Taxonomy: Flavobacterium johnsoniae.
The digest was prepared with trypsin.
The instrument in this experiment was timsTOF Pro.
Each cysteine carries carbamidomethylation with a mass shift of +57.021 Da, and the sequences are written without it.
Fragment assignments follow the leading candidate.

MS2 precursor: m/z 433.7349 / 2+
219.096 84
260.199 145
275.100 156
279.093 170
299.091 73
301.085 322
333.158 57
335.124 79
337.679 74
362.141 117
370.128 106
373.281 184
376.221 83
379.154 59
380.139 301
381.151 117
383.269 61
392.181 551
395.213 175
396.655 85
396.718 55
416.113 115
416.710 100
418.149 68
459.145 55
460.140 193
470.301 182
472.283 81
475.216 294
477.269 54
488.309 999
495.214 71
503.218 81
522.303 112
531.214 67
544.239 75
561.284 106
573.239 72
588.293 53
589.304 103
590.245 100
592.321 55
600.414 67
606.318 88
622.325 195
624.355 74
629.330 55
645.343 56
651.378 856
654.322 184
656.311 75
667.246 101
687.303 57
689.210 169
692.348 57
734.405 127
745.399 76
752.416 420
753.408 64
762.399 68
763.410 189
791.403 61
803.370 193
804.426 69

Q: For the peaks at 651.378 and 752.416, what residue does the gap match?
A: The gap equals 101.038 and corresponds to threonine (T), which has a residue mass of 101.048.

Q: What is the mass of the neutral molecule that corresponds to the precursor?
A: Take the m/z, subtract 1.00728, multiply what remains by 2, and you get 865.455 Da.

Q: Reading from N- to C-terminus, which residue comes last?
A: It is lysine (K).

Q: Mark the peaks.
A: 260.199 y2 | 373.281 y3 | 488.309 y4 | 651.378 y5 | 752.416 y6 | 379.154 b3 | 470.301 y4-H2O | 734.405 y6-H2O | 362.141 b3-NH3 | 590.245 b5-NH3 | 392.181 internal-YDL

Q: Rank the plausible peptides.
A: NTYDLIK
Probability correct: 99%

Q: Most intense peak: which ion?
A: The identity of the m/z 488.309 peak is y4: the last 4 residues (DLIK), charge 1+.